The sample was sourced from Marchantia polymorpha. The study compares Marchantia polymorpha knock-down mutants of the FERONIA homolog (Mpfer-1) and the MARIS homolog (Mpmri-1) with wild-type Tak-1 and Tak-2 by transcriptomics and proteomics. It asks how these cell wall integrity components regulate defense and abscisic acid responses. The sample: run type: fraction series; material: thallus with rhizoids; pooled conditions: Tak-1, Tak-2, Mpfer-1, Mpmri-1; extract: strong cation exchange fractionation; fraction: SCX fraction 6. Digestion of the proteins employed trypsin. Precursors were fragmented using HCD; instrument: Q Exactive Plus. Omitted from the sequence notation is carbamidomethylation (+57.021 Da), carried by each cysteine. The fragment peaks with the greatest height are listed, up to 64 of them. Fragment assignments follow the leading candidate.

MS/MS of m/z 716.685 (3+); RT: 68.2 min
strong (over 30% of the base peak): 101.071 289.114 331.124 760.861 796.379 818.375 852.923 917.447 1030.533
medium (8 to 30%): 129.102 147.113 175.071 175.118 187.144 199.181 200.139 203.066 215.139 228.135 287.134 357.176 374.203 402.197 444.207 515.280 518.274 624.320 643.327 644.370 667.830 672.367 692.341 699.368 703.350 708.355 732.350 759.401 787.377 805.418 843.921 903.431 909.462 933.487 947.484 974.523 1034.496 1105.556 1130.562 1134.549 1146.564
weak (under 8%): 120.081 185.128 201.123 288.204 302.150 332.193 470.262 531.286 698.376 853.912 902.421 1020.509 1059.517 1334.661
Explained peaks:
m/z 175.118: y1 +R
m/z 531.286: y4 +LNE
m/z 644.370: y5 +L
m/z 759.401: y6 +D
m/z 974.523: y8 +SK
m/z 1146.564: y10 +GD
m/z 1334.661: y12 +ST
m/z 667.830: y12(2+)
m/z 732.350: y13(2+) +E
m/z 760.861: y14(2+) +G
m/z 796.379: y15(2+) +A
m/z 852.923: y16(2+) +L
m/z 909.462: y17(2+) +L
m/z 203.066: b2 +SD
m/z 331.124: b3 +Q
m/z 444.207: b4 +L
m/z 287.134: y2-NH3
m/z 787.377: y15-H2O(2+)
m/z 843.921: y16-H2O(2+)
m/z 175.071: a2
m/z 185.128: internal LA
m/z 200.139: internal LN-CO
m/z 228.135: internal LN
m/z 357.176: internal DQL
m/z 470.262: internal DQLL
m/z 101.071: imm(Q)
First choice: SDQLLAGESTGDSKDLLNER
Estimated confidence: very high, 99%
Modified residues: none | Elemental formula: C87H146N26O37 | Matched intensity: 52% | Precursor neutral mass: 2147.033 Da | Residues the ladder does not order: S1-D2, S9-T10, G11-D12, S13-K14, L17-E19